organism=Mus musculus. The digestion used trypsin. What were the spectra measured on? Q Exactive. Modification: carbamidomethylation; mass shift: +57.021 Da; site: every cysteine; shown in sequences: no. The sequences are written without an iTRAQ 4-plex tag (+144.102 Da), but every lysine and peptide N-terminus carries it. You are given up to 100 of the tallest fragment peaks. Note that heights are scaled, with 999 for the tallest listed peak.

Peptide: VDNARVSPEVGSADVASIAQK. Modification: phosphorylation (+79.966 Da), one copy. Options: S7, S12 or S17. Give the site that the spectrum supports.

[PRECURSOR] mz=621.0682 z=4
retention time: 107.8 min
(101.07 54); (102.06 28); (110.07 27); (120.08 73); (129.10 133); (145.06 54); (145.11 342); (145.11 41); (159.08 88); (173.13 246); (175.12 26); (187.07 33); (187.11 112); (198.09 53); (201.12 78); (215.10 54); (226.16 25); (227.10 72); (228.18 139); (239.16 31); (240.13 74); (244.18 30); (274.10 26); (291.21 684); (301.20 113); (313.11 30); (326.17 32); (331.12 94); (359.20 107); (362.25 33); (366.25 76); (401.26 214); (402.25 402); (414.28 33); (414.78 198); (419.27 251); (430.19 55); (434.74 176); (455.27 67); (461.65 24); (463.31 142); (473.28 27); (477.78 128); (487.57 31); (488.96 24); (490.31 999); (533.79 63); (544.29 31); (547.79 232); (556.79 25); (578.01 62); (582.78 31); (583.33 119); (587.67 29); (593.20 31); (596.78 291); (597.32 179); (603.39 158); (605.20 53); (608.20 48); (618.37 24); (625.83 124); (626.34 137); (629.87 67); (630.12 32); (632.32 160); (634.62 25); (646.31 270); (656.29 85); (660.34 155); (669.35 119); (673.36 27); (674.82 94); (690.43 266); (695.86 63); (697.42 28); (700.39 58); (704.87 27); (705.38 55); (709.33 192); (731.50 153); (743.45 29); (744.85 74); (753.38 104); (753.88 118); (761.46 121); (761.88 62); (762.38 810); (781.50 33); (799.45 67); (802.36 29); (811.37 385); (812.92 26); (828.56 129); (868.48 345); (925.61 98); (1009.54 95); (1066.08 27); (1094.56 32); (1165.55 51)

Fits S7, not S12: b9^2+ at 596.78, b10^2+ at 646.31 and b11^2+ at 674.82. Fits S7, not S17: b9^2+ at 596.78, b10^2+ at 646.31 and b14^2+ at 811.37. Result: site S7, VDNARVS[+79.9663]PEVGSADVASIAQK.

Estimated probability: 0.99
Peak assignments: 101.07 is imm Q; 102.06 is imm E; 145.06 is GS internal; 145.11 is tag ion; 159.08 is SA internal; 173.13 is SI-CO internal; 187.07 is AD internal; 187.11 is DV-CO internal; 201.12 is SI internal; 215.10 is DV internal; 227.10 is PE internal; 244.18 is b1; 274.10 is SAD internal; 291.21 is y1; 326.17 is PEV internal; 331.12 is GSAD internal; 359.20 is b2; 401.26 is y2-H2O; 402.25 is y2-NH3; 419.27 is y2; 434.74 is b7-H3PO4^2+; 473.28 is y3-NH3; 490.31 is y3; 544.29 is b4; 547.79 is b9-H3PO4^2+; 596.78 is b9^2+; 597.32 is b10-H3PO4^2+; 603.39 is y4; 625.83 is b11-H3PO4^2+; 626.34 is b11-H3PO4^2+ isotope; 646.31 is b10^2+; 669.35 is b12-H3PO4^2+; 674.82 is b11^2+; 690.43 is y5; 700.39 is b5; 704.87 is b13-H3PO4^2+; 709.33 is b12-H2O^2+; 743.45 is y6-H2O; 744.85 is b13-H2O^2+; 761.46 is y6; 762.38 is b14-H3PO4^2+; 799.45 is b6; 802.36 is b14-H2O^2+; 811.37 is b14^2+; 868.48 is b7-H3PO4; 1094.56 is b9-H3PO4